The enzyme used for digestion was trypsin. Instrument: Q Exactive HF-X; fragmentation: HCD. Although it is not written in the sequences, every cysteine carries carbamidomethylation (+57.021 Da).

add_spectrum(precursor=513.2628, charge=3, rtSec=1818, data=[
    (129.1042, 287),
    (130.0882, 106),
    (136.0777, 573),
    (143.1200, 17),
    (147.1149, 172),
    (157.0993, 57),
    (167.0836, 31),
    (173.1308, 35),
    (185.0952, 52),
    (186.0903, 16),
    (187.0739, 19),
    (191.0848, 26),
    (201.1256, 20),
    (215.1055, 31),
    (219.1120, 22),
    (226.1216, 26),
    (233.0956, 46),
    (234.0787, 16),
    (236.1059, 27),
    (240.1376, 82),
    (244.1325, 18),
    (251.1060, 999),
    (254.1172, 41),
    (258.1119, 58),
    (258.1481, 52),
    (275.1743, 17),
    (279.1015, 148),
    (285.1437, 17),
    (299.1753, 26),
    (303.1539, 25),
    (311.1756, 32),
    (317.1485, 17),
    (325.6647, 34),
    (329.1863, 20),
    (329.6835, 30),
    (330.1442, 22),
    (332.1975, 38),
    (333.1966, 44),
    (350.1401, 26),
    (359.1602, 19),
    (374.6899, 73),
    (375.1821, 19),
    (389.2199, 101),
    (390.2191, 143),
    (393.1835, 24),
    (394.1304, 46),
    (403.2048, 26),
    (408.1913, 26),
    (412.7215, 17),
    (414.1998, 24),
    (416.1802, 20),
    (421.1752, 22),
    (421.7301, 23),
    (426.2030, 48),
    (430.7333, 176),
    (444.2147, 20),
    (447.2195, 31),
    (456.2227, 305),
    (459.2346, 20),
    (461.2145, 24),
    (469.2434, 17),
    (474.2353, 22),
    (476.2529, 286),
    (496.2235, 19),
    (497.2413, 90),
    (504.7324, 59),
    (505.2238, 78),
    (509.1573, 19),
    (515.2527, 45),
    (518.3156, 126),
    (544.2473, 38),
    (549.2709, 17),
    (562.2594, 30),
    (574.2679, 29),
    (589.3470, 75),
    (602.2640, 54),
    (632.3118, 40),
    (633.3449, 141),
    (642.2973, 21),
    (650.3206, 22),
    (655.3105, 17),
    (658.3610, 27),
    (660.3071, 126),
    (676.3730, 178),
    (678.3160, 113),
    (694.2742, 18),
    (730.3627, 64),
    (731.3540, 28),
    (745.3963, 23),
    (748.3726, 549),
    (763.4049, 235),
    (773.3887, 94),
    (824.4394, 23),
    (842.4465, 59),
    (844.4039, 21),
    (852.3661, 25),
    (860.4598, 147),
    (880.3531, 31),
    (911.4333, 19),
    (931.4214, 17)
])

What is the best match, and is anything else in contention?
EKADAYPSSLSGGQK
Probability: 99%
Other possibilities: -

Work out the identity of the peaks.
{"129.10": "y_1-H2O", "130.09": "y_1-NH3", "136.08": "Imm-Y", "147.11": "y_1", "240.14": "b_2-H2O", "258.11": "int ADA", "258.15": "b_2", "275.17": "y_2", "311.18": "b_3-H2O", "329.19": "b_3", "329.68": "y_7-H2O++", "330.14": "int SGGQ", "332.20": "y_3", "350.14": "int DAY", "389.22": "y_4", "421.18": "int ADAY", "421.73": "y_9-H2O++", "426.20": "b_4-H2O", "430.73": "y_9++", "444.21": "b_4", "476.25": "y_5", "497.24": "b_5-H2O", "515.25": "b_5", "650.32": "a_6", "658.36": "y_7-H2O", "660.31": "b_6-H2O", "676.37": "y_7", "678.32": "b_6", "745.40": "y_8-H2O", "763.40": "y_8", "842.45": "y_9-H2O", "860.46": "y_9", "931.42": "b_9-H2O"}
Further peaks fit a co-eluting peptide: DYDDKGWK (2+, m/z 513.74): b_2 279.10, y_2 333.20, y_3 390.22, b_3 394.13, b_4 509.16, y_4 518.32, y_5 633.34, b_6 694.27, y_6 748.37, b_7 880.35, y_7 911.43